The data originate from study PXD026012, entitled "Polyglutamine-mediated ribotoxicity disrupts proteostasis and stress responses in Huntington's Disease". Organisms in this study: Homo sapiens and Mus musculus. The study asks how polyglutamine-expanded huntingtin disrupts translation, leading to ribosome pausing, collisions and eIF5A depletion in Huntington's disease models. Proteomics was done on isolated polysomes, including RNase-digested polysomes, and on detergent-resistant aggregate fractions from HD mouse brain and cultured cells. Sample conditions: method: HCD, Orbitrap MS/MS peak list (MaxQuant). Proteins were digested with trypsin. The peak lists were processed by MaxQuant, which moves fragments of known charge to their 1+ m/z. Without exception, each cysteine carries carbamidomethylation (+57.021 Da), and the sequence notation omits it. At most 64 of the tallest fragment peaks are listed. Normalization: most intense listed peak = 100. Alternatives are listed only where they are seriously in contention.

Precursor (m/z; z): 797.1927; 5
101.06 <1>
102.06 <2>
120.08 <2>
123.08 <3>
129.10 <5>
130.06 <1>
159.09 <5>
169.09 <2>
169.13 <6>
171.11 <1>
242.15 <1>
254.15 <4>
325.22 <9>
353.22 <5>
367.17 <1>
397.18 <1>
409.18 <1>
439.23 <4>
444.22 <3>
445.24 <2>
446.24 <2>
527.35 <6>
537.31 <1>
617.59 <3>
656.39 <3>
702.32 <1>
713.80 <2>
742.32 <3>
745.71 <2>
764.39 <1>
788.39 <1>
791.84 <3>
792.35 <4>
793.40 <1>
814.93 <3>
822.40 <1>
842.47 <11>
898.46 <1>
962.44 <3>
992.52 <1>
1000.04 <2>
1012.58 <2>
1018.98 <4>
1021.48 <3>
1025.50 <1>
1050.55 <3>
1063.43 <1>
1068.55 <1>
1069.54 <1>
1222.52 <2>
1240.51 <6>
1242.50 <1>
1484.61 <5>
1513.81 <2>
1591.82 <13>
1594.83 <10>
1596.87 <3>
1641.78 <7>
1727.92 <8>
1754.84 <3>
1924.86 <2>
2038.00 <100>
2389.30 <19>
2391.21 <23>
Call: AK(+68.03)HTQESCETWGVNGETGTLVDMKELGIWEPLAVK, probability 35%
Observed mass: 3980.927 Da
Identified fragments: 102.06 -> Imm-E; 129.10 -> y1-H2O; 159.09 -> Imm-W; 527.35 -> y5; 656.39 -> y6; 713.80 -> b11++; 742.32 -> b12++; 791.84 -> b13++; 814.93 -> y14++; 842.47 -> y7; 1000.04 -> y18++; 1012.58 -> y9; 1050.55 -> y19++; 1222.52 -> b10-H2O; 1240.51 -> b10; 1513.81 -> y13; 1727.92 -> y15